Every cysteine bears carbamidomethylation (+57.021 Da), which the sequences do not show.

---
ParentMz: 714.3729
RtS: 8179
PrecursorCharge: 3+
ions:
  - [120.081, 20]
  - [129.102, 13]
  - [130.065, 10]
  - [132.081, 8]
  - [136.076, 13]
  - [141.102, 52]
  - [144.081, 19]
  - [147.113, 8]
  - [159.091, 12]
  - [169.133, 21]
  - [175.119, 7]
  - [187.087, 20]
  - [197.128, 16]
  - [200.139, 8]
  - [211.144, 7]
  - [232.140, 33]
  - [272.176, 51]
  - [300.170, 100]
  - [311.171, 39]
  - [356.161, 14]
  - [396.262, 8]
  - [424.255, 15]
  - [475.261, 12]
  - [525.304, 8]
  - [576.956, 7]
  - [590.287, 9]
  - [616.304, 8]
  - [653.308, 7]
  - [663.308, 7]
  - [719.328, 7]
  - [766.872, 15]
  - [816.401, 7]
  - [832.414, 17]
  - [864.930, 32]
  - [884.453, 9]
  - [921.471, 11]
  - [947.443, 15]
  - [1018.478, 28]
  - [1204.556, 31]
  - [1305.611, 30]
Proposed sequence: LWLPVNLTWADLEDKDGR (confident, 99%)
Modifications: none; Precursor error: +0.7 ppm; Bond coverage: 14 of 17; Organism: Mus musculus; Precursor neutral mass: 2140.097 Da; Order not fixed by the main ion series: L1-W2, N6-L7, K15-D16
Ions assigned:
| m/z | ion |
|---|---|
| 159.09 | Imm-W |
| 169.13 | internal-PV-CO |
| 175.12 | y(1) |
| 197.13 | internal-PV |
| 211.14 | internal-LP |
| 232.14 | y(2) |
| 272.18 | a(2) |
| 300.17 | b(2) |
| 311.17 | internal-PVN |
| 424.26 | internal-LPVN |
| 475.26 | y(4) |
| 525.30 | internal-PVNLT |
| 576.96 | y(15)+++ |
| 590.29 | y(5) |
| 653.31 | y(11)++ |
| 719.33 | y(6) |
| 766.87 | y(13)++ |
| 816.40 | y(14)++ |
| 832.41 | y(7) |
| 864.93 | y(15)++ |
| 921.47 | y(16)++ |
| 947.44 | y(8) |
| 1018.48 | y(9) |
| 1204.56 | y(10) |
| 1305.61 | y(11) |

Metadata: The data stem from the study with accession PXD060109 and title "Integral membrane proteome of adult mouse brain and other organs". The sample was prepared from Mus musculus. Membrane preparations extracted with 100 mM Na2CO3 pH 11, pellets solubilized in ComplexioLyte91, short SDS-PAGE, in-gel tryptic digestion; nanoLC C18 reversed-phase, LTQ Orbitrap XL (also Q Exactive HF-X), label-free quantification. The sample: genotype: wild type; material: intestine; extract: integral membrane fraction (carbonate-extracted); time: adult. Protease used: trypsin.